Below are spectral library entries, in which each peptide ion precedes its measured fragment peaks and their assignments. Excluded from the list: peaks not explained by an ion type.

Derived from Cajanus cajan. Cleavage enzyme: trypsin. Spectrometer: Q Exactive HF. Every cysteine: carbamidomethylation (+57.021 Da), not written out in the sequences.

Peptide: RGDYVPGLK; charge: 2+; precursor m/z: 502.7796
```
130.086: 41 <y1-NH3>;
136.076: 4 <imm(Y)>;
147.113: 49 <y1>;
155.081: 33 <int. PG>;
260.197: 17 <y2>;
268.166: 12 <int. PGL>;
312.130: 3 <b3-NH3>;
317.218: 10 <y3>;
329.157: 34 <b3>;
414.270: 46 <y4>;
475.193: 3 <b4-NH3>;
492.220: 49 <b4>;
563.293: 59 <a5>;
574.261: 10 <b5-NH3>;
591.288: 72 <b5>;
717.368: 23 <a7>;
728.336: 9 <b7-NH3>;
745.363: 100 <b7>;
830.451: 74 <a8>;
858.446: 23 <b8>
```
Probability: 99%

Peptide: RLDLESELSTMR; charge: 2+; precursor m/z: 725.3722
```
157.108: 8 <y1-H2O>;
158.092: 12 <y1-NH3>;
175.119: 47 <y1>;
233.095: 3 <int. TM>;
270.192: 4 <b2>;
289.132: 16 <y2-NH3>;
306.160: 4 <y2>;
368.192: 12 <b3-NH3>;
385.219: 53 <b3>;
390.179: 8 <y3-NH3>;
607.325: 19 <y5>;
610.317: 4 <b5-NH3>;
627.346: 15 <b5>;
716.367: 19 <prec-H2O²⁺>;
716.859: 100 <prec-NH3²⁺>;
815.424: 4 <a7>;
823.398: 27 <y7>;
826.394: 7 <b7-NH3>;
843.419: 33 <b7>;
928.511: 3 <a8>;
952.440: 13 <y8>;
956.505: 17 <b8>;
1015.536: 3 <a9>;
1025.526: 9 <b9-H2O>;
1043.539: 12 <b9>;
1065.524: 66 <y9>;
1126.574: 3 <b10-H2O>;
1144.584: 11 <b10>;
1163.520: 6 <y10-NH3>;
1180.548: 19 <y10>;
1247.633: 11 <a11>;
1275.630: 13 <b11>;
1293.637: 24 <y11>
```
Probability: 99%

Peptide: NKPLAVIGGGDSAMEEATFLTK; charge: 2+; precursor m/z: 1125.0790
```
147.112: 7 <y1>;
183.149: 23 <int. PL-CO>;
211.144: 39 <int. PL>;
226.119: 24 <b2-NH3>;
243.145: 26 <b2>;
248.160: 31 <y2>;
282.181: 100 <int. PLA>;
361.245: 21 <y3>;
381.249: 82 <int. PLAV>;
453.284: 6 <b4>;
494.333: 25 <int. PLAVI>;
507.292: 7 <b5-NH3>;
508.313: 28 <y4>;
524.319: 8 <b5>;
606.361: 16 <b6-NH3>;
609.360: 20 <y5>;
623.387: 23 <b6>;
680.400: 22 <y6>;
736.473: 29 <b7>;
809.440: 10 <y7>;
938.487: 10 <y8>;
1069.523: 11 <y9>;
1140.555: 6 <y10>;
1227.594: 10 <y11>;
1342.607: 10 <y12>;
1399.641: 9 <y13>;
1456.660: 25 <y14>;
1495.672: 7 <y15-H2O>;
1513.681: 91 <y15>;
1608.747: 8 <y16-H2O>;
1626.765: 77 <y16>;
1725.836: 27 <y17>;
1726.837: 33 <y17 M+1>;
1796.867: 8 <y18>;
2007.000: 30 <y20>
```
Probability: 99%

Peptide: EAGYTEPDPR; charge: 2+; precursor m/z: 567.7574
```
136.076: 31 <imm(Y)>;
173.092: 5 <a2>;
175.119: 19 <y1>;
183.077: 6 <b2-H2O>;
255.145: 3 <y2-NH3>;
258.108: 4 <b3>;
272.172: 100 <y2>;
393.178: 3 <int. AGYT>;
484.252: 4 <y4>;
613.295: 5 <y5>;
714.343: 9 <y6>;
934.429: 3 <y8>
```
Probability: 99%

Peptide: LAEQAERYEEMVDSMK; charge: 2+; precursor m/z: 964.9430
```
130.086: 44 <y1-NH3>;
147.113: 62 <y1>;
185.129: 11 <b2>;
278.153: 21 <y2>;
329.145: 12 <int. AEQ>;
365.185: 74 <y3>;
480.211: 47 <y4>;
610.285: 16 <b10²⁺>;
799.846: 12 <y13-NH3²⁺>;
1090.517: 18 <b9>;
1219.556: 52 <b10>;
1350.599: 56 <b11>;
1564.695: 100 <b13>;
1651.724: 20 <b14>;
1754.777: 13 <a15>;
1782.751: 14 <b15>
```
Probability: 99%